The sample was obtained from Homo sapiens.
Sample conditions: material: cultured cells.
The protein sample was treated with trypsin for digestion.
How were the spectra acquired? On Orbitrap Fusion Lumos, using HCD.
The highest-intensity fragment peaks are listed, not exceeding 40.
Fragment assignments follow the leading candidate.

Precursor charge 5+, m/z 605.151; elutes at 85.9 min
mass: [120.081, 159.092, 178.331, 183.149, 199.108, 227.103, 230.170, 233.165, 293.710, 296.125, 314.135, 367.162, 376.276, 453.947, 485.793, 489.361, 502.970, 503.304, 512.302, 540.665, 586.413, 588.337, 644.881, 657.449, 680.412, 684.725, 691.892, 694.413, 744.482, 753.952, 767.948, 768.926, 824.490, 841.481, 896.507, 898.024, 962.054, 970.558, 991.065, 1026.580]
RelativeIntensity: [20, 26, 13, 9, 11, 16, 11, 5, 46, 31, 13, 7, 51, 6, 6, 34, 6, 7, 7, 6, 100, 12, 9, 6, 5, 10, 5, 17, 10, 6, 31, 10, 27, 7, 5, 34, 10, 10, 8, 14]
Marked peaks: 120.081 [F immonium], 159.092 [W immonium], 199.108 [internal PE-CO], 227.103 [internal PE], 230.170 [tag ion], 293.710 [y3++], 296.125 [internal PES-H2O], 314.135 [internal PES], 376.276 [y1+], 485.793 [y7++], 489.361 [y2+], 512.302 [b9+++], 586.413 [y3+], 588.337 [b6++], 644.881 [b7++], 657.449 [y4+], 684.725 [b13+++], 694.413 [b8++], 744.482 [y5+], 767.948 [b9++], 824.490 [b10++], 898.024 [b11++], 991.065 [b12++], 1026.580 [b13++]
Putative IDs:
  ESK(tmt)K(tmt)EDLVFIFWAPESAPLK(tmt) | 99%
PTMs: a TMT 6/10/11-plex tag on K3, a TMT 6/10/11-plex tag on K4 and a TMT 6/10/11-plex tag on K20 | Chemical formula: C135[13C]12H228N27[15N]3O37 | Monoisotopic mass: 3020.7195 Da | Explained intensity: 82% | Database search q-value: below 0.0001 | Order taken from the database: E1-D6, P14-E15